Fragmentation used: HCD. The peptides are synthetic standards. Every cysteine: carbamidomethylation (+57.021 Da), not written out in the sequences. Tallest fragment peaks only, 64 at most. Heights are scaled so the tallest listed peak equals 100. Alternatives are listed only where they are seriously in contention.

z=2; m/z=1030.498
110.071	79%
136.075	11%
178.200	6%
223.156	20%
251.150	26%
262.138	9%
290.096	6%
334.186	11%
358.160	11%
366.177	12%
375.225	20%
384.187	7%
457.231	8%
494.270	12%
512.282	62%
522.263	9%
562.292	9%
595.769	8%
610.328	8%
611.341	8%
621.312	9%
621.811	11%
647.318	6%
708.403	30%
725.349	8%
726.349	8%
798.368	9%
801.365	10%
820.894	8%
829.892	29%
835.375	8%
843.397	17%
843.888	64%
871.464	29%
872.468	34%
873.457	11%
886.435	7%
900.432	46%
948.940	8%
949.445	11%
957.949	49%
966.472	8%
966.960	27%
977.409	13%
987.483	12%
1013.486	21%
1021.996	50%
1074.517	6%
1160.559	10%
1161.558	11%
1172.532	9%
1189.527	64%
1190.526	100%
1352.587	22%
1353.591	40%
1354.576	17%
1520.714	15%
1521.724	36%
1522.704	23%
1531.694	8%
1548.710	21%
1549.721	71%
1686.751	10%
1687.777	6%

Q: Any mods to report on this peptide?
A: No modifications to list.

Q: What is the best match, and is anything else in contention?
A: ERCQNLVSSDYPVHIDK, 95%

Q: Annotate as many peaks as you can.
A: 110.071 immonium H, 136.075 immonium Y, 223.156 int. HI-CO, 251.150 int. HI, 262.138 y2, 290.096 int. SSD, 334.186 int. PVH, 366.177 int. HID, 375.225 y3, 494.270 y4-H2O, 512.282 y4, 611.341 y5, 621.312 y11-H2O²⁺, 621.811 y11-NH3²⁺, 708.403 y6, 801.365 b6, 843.397 b14²⁺, 871.464 y7, 900.432 b7, 948.940 b16-NH3²⁺, 949.445 b16-NH3²⁺ isotope, 987.483 b8, 1021.996 p-NH3²⁺, 1160.559 y10, 1161.558 y10 isotope, 1189.527 b10, 1352.587 b11, 1520.714 a13, 1531.694 b13-NH3, 1548.710 b13

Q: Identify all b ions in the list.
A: b6, b7, b8, b10, b11, b13 and b14.

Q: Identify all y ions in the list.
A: y2, y3, y4, y5, y6, y7 and y10.

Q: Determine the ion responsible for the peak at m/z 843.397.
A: Ion b14²⁺ is the peak at m/z 843.397: the first 14 residues (ERCQNLVSSDYPVH), charge 2+.